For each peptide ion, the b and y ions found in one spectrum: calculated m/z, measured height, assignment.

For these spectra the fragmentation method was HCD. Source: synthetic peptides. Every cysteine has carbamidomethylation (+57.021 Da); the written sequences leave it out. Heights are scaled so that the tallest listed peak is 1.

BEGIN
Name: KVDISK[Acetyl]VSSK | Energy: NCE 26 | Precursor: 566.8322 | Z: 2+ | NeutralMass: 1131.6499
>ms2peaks
(147.113, 0.070) y1; (228.171, 0.140) b2; (234.145, 0.080) y2; (321.177, 0.150) y3; (343.198, 0.140) b3
(420.245, 0.060) y4; (456.282, 0.080) b4; (502.785, 0.010) y9^2+; (543.314, 0.020) b5; (590.351, 0.060) y5
(677.383, 0.300) y6; (713.419, 0.050) b6; (790.467, 0.230) y7; (812.488, 0.100) b7; (899.520, 0.060) b8
(905.494, 1.000) y8; (986.552, 0.060) b9; (1004.562, 0.650) y9
END

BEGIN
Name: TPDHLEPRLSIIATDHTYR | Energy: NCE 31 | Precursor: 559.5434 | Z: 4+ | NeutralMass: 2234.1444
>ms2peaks
(175.119, 0.070) y1; (199.108, 0.070) b2; (288.648, 0.280) y4^2+; (314.135, 0.060) b3; (338.182, 0.070) y2
(346.162, 0.070) y5^2+; (396.685, 0.090) y6^2+; (432.204, 0.070) y7^2+; (439.230, 0.230) y3; (451.194, 0.040) b4
(488.746, 0.040) y8^2+; (514.951, 1.000) y13^3+; (515.619, 0.380) b14^3+; (530.283, 0.160) b9^2+; (545.288, 0.020) y9^2+
(553.962, 0.020) b15^3+; (557.965, 0.060) y14^3+; (564.278, 0.050) b5; (573.799, 0.050) b10^2+; (576.289, 0.160) y4
(588.804, 0.010) y10^2+; (595.660, 0.120) y15^3+; (599.648, 0.030) b16^3+; (630.341, 0.130) b11^2+; (641.346, 0.240) y16^3+
(679.689, 0.160) y17^3+; (686.883, 0.070) b12^2+; (691.316, 0.080) y5; (693.320, 0.170) b6; (712.039, 0.060) y18^3+
(722.401, 0.050) b13^2+; (723.397, 0.020) y12^2+; (771.923, 0.050) y13^2+; (772.925, 0.030) b14^2+; (792.363, 0.070) y6
(830.439, 0.060) b15^2+; (836.444, 0.020) y14^2+; (863.401, 0.060) y7; (892.986, 0.050) y15^2+; (976.485, 0.010) y8
END

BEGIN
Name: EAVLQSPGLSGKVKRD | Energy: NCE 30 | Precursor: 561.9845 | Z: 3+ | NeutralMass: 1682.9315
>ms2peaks
(134.045, 0.060) y1; (201.087, 0.290) b2; (290.146, 0.010) y2; (300.155, 0.190) b3; (395.233, 0.100) y7^2+
(413.239, 0.020) b4; (418.241, 0.020) y3; (451.775, 0.010) y8^2+; (480.285, 0.040) y9^2+; (517.309, 0.020) y4
(528.812, 0.590) y10^2+; (572.328, 1.000) y11^2+; (636.357, 0.450) y12^2+; (692.899, 0.590) y13^2+; (702.426, 0.040) y6
(742.433, 0.180) y14^2+; (777.952, 0.020) y15^2+; (789.458, 0.080) y7; (959.563, 0.020) y9; (1056.616, 0.100) y10
(1143.648, 0.040) y11
END

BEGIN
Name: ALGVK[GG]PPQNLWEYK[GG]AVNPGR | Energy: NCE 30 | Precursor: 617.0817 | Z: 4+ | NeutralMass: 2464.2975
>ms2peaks
(165.100, 0.010) y3^2+; (175.119, 0.030) y1; (185.128, 0.250) b2; (242.150, 0.120) b3; (329.193, 0.240) y3
(341.218, 0.040) b4; (428.243, 0.070) y7^2+; (443.236, 0.250) y4; (509.775, 0.130) y8^2+; (510.285, 0.050) b9^2+
(542.305, 0.190) y5; (574.296, 0.010) y9^2+; (583.356, 0.090) b5; (613.342, 0.310) y6; (628.323, 0.060) y15^3+
(667.336, 0.120) y10^2+; (709.036, 0.120) y16^3+; (723.878, 0.030) y11^2+; (724.388, 0.030) b12^2+; (780.900, 0.030) y12^2+
(855.480, 0.100) y7; (893.455, 0.070) y14^2+; (941.982, 1.000) y15^2+; (1018.543, 0.090) y8; (1019.563, 0.070) b9
(1063.051, 0.020) y16^2+; (1147.585, 0.080) y9; (1333.665, 0.030) y10
END

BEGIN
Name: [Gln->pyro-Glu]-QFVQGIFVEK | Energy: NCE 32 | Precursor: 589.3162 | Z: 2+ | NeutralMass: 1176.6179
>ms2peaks
(147.113, 0.320) y1; (276.155, 0.310) y2; (358.176, 0.190) b3; (375.224, 0.250) y3; (486.235, 0.090) b4
(522.292, 0.530) y4; (543.256, 0.310) b5; (635.376, 0.090) y5; (656.340, 0.090) b6; (692.398, 1.000) y6
(820.456, 0.270) y7
END

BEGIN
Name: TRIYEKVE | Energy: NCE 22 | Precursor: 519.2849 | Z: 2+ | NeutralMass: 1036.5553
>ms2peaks
(148.060, 0.060) y1; (247.129, 0.220) y2; (258.156, 0.010) b2; (375.224, 0.030) y3; (396.224, 0.080) b6^2+
(445.758, 1.000) b7^2+; (504.266, 0.010) y4; (534.303, 0.030) b4; (663.346, 0.070) b5; (780.414, 0.010) y6
(791.441, 0.200) b6; (890.509, 0.020) b7
END

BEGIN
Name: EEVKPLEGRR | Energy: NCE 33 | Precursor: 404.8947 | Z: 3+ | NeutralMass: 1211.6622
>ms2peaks
(175.119, 0.130) y1; (194.624, 0.150) y3^2+; (259.092, 0.050) b2; (259.146, 0.020) y4^2+; (315.688, 0.040) y5^2+
(364.214, 1.000) y6^2+; (388.242, 0.050) y3; (428.262, 0.240) y7^2+; (477.796, 0.180) y8^2+; (517.284, 0.040) y4
(542.317, 0.050) y9^2+; (630.368, 0.030) y5; (727.421, 0.090) y6
END